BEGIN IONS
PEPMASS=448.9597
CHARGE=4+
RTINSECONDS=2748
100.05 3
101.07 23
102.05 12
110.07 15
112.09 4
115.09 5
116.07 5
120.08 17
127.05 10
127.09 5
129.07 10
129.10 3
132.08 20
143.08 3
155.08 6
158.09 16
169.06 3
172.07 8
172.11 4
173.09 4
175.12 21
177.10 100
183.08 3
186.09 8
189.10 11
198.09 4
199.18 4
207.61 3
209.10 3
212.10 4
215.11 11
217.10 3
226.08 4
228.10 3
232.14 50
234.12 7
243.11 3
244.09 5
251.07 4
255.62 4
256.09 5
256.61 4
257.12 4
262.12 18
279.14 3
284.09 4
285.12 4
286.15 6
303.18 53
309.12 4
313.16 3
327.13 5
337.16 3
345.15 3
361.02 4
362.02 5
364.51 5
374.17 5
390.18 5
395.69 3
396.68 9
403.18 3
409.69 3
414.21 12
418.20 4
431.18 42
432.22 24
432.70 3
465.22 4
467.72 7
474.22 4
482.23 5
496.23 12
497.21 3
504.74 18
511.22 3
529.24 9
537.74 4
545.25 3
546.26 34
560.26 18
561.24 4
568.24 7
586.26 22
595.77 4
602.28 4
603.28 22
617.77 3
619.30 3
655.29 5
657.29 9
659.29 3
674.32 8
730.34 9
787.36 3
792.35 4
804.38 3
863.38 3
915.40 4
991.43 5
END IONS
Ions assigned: 101.07 is Q immonium, 102.05 is E immonium, 110.07 is H immonium, 112.09 is R-NH3 immonium, 115.09 is internal AA-CO, 120.08 is F immonium, 129.07 is internal GA, 143.08 is internal AA, 158.09 is y1-NH3, 172.07 is internal GN, 175.12 is y1, 177.10 is a1, 186.09 is internal GQ, 207.61 is y4-H2O 2+, 209.10 is internal AH, 215.11 is y2-NH3, 226.08 is internal NE-H2O, 232.14 is y2, 234.12 is a2, 243.11 is internal GQG, 244.09 is internal NE, 257.12 is internal QGA, 262.12 is b2, 286.15 is y3-NH3, 303.18 is y3, 337.16 is internal HAAG, 390.18 is b3, 396.68 is b7 2+, 403.18 is internal GAHH, 414.21 is y4-H2O, 432.22 is y4, 467.72 is b9 2+, 496.23 is b10 2+, 529.24 is y5-NH3, 546.26 is y5, 560.26 is b11 2+, 586.26 is y6-NH3, 595.77 is b12 2+, 603.28 is y6, 655.29 is b6, 657.29 is y7-NH3, 674.32 is y7, 792.35 is b7, 863.38 is b8
Suggested sequence: [Carbamidomethyl]-FGQGAHHAAGQAGNEAGR
ID confidence: 75%
Precursor neutral mass: 1791.810 Da

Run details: Derived from Homo sapiens. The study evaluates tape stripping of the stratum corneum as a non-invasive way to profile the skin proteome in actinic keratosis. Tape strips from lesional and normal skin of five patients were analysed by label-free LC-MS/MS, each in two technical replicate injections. Sample details: material: tape-stripped skin stratum corneum; clinical group: normal skin. Digest: trypsin. Fragmentation by HCD; spectra measured on Q Exactive.